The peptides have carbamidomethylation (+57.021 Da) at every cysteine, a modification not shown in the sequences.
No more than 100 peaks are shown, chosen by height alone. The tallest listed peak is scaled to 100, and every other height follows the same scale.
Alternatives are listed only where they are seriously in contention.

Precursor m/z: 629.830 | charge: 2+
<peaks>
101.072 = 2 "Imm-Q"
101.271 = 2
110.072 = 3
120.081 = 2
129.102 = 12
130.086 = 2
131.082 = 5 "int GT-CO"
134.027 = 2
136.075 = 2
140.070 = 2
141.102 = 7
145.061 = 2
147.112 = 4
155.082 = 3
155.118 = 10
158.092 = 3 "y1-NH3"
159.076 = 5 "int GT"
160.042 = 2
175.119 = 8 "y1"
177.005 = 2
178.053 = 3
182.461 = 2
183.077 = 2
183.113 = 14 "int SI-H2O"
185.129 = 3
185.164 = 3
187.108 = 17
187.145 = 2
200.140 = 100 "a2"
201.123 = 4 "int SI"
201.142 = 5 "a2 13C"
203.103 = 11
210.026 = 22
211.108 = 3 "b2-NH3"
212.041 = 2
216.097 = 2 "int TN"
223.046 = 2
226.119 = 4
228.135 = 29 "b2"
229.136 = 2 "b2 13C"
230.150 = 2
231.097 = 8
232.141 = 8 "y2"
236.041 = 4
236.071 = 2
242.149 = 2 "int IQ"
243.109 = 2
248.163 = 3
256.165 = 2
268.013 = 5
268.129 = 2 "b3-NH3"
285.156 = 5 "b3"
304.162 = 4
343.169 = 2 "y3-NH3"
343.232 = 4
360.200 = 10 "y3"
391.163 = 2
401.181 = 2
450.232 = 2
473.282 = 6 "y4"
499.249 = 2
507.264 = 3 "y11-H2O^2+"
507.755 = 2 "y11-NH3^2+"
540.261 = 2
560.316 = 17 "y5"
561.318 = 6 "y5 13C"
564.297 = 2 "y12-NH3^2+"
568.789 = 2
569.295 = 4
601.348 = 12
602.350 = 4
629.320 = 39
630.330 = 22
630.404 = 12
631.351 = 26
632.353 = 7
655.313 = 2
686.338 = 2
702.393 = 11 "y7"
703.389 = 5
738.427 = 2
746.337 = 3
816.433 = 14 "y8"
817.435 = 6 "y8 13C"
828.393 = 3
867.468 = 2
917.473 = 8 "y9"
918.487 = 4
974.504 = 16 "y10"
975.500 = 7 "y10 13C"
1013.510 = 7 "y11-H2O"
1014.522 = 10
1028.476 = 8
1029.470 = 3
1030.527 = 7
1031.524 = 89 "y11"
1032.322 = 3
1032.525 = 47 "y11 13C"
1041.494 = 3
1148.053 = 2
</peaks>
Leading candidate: NIGGTNAASIQGR (0.99)
Bonds covered: 10 of 12 | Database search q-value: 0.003 | Protein: Gram-negative porin family protein (C7S16_4440, A0AAW9CL64) | Taxon: Burkholderia thailandensis | Measured neutral mass: 1257.645 Da | Specificity: one end was not made by the enzyme | Order not fixed by the main ion series: N1-I2

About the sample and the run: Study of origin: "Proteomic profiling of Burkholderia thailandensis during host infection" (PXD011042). The study covers Homo sapiens and Burkholderia thailandensis. Sample conditions: extract: total lysate (input); fraction: gel band 10. The peptides result from digestion with trypsin. The measurements were made on Q Exactive.